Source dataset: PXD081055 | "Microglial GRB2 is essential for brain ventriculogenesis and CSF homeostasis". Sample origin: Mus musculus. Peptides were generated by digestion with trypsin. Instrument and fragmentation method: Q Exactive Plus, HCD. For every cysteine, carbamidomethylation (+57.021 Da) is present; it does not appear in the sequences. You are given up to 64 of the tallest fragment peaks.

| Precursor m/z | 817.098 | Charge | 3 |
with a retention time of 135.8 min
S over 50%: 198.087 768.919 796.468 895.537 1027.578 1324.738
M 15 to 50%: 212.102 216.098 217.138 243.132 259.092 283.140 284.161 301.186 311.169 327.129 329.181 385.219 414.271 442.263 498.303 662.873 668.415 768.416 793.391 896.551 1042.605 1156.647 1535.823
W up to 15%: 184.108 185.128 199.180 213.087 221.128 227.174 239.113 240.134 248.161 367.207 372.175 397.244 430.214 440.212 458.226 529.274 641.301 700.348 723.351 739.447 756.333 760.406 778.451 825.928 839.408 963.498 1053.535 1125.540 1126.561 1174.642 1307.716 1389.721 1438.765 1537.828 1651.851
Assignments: y2 +TK = 248.161 | y3 +H = 385.219 | y4 +I = 498.303 | y6 +GI = 668.415 | y7 +A = 739.447 | y8 +G = 796.468 | y9 +V = 895.537 | y10 +F = 1042.605 | y11 +N = 1156.647 | y13 +PA = 1324.738 | y13^2+ = 662.873 | y14 +N = 1438.765 | y15 +P = 1535.823 | y15^2+ = 768.416 | y16^2+ +D = 825.928 | b3 +GSA = 216.098 | b4 +L = 329.181 | b5 +L = 442.263 | b7 +EE = 700.348 | b11 = 1125.540 | y3-H2O = 367.207 | y3-H2O^2+ = 184.108 | y8-H2O = 778.451 | y13-NH3 = 1307.716 | b3-H2O = 198.087 | b4-H2O = 311.169 | a4 = 301.186 | a5 = 414.271 | AL internal = 185.128 | LL-CO internal = 199.180 | PN internal = 212.102 | DP internal = 213.087 | LL internal = 227.174 | HT internal = 239.113 | LE internal = 243.132 | EE internal = 259.092 | NPA internal = 283.140 | DPN internal = 327.129 | LEE internal = 372.175 | PANFV internal = 529.274 | PNPANF internal = 641.301 | y15^2+ iso1 = 768.919
Best match: GSALLEEVDPNPANFVGAGIIHTK (0.99)
Modifications: none; Molecular formula: C109H173N29O35; Calculated monoisotopic mass: 2448.2649 Da; Share of listed intensity explained: 79%; Bonds covered: 17 of 23; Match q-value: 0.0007